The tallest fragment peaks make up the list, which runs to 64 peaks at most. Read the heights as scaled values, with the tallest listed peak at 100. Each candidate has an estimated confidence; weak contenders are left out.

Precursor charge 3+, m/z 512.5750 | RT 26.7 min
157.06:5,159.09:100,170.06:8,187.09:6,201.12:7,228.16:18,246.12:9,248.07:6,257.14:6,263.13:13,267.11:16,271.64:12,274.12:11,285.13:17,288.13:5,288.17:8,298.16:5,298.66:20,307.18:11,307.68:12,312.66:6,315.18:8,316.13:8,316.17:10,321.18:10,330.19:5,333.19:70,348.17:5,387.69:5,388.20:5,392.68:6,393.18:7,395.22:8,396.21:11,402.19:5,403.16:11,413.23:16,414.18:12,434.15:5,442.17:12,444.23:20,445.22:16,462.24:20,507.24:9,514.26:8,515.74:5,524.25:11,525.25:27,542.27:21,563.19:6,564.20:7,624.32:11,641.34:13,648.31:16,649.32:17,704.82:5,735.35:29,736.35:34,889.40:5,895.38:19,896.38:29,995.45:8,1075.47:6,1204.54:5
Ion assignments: imm W at 159.09 | y2 at 333.19 | y5 at 735.35 | b4-17 at 525.25 | b4 at 542.27 | y3-18 at 444.23 | y3 at 462.24 | y6 at 895.38 | int. FH at 285.13 | y4 at 648.31 | b3 at 413.23 | int. HE at 267.11 | b5 at 641.34 | b4-17^2+ at 263.13 | b4^2+ at 271.64 | int. FHE at 414.18 | int. SWE at 403.16 | int. SW at 274.12 | b3-17 at 396.21 | b5-17 at 624.32 | b5^2+ at 321.18 | y2-17 at 316.17 | int. SW-28 at 246.12 | int. WE at 316.13 | y2-18 at 315.18 | b3-18 at 395.22 | b5-17^2+ at 312.66 | int. C[Carbamidomethyl]S at 248.07 | b6-17^2+ at 392.68 | int. FH-28 at 257.14 | int. WE-28 at 288.13
What it could be:
1. KFHEVC[Carbamidomethyl]SWEWK 99%
Elemental formula: C72H98N18O18S | Monoisotopic mass: 1534.7027 Da | Error: +0.3 ppm | Share of listed intensity explained: 63% | Bonds covered: 7 of 10 | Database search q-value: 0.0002 | Order not shown by the fragments: K1-H3, W10-K11

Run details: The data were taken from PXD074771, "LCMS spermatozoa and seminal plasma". Sample origin: Equus caballus. Recorded for this sample: material: seminal plasma. The digest was prepared with trypsin. Instrument: Q Exactive HF; fragmentation: HCD.